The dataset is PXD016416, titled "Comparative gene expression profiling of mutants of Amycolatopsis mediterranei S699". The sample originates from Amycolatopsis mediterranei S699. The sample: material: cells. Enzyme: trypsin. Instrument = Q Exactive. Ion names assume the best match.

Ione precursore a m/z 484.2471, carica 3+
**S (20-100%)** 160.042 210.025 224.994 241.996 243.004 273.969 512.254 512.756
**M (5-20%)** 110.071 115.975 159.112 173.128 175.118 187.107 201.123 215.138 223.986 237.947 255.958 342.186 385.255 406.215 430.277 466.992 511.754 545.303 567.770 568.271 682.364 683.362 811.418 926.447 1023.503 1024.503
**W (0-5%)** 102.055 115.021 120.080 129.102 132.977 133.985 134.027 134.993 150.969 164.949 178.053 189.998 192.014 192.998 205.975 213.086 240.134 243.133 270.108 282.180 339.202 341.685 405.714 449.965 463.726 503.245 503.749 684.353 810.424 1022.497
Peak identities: b11++ 567.770; a2 159.112; b2 187.107; y1 175.118; Imm-H 110.071; y5 545.303; y4 430.277; y10++ 511.754; y6 682.364; y8++ 405.714; Imm-E 102.055; y6++ 341.685; y8 810.424; y10 1022.497; y10-NH3++ 503.245; b3-H2O 282.180
Top candidate: VSIEPDGAHDLAAR
Certainty: strong
Other possibilities: none found
Modifications: none
Elemental formula: C61H99N19O22
Monoisotopic mass: 1449.7212 Da
Precursor mass error: -1.2 ppm
Explained intensity: 14%
Bond coverage: 8 of 13
Source protein: Pyridoxamine 5'-phosphate oxidase (RAM_14620, A0A9R0NVI1)
Species: Amycolatopsis mediterranei